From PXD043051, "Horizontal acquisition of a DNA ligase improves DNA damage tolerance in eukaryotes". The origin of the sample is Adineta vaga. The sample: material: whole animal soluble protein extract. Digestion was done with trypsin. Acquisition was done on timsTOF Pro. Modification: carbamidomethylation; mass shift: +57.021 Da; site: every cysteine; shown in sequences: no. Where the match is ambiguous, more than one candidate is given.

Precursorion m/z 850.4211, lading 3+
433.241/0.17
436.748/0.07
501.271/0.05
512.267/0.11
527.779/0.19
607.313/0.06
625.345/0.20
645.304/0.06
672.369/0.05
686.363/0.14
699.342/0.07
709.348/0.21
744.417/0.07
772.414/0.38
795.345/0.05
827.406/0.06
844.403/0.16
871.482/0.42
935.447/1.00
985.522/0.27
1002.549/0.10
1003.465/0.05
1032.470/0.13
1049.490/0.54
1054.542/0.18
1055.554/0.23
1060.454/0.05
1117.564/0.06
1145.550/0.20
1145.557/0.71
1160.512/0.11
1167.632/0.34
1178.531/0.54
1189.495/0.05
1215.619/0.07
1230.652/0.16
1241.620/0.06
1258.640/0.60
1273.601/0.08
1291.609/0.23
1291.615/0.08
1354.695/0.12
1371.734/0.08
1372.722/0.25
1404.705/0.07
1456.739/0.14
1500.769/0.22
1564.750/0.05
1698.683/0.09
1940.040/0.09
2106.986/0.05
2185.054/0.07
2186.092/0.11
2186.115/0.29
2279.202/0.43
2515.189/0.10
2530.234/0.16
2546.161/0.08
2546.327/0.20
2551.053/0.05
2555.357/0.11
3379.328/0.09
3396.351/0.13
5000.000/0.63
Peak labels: 433.241 (y4), 709.348 (y6 +FE), 935.447 (y8 +PE), 1049.490 (y9 +N), 1178.531 (y10 +E), 1291.615 (y11 +I), 1404.705 (y12 +L), 2185.054 (y18), 512.267 (b4), 625.345 (b5 +L), 772.414 (b6 +F), 871.482 (b7 +V), 985.522 (b8 +N), 1145.557 (b9 +C), 1258.640 (b10 +L), 1371.734 (b11 +I), 686.363 (b11(2+)), 1500.769 (b12 +E), 1032.470 (y9-17), 1160.512 (y10-18), 1273.601 (y11-18), 1241.620 (b10-17), 1354.695 (b11-17), 744.417 (a6), 1117.564 (a9), 1230.652 (a10)
Proposed peptide: NHLFLFVNCLIENPEFESQAK
Confidence: 0.50
Also possible: NHLFIFVNCLIENPEFESQAK (confidence 0.50)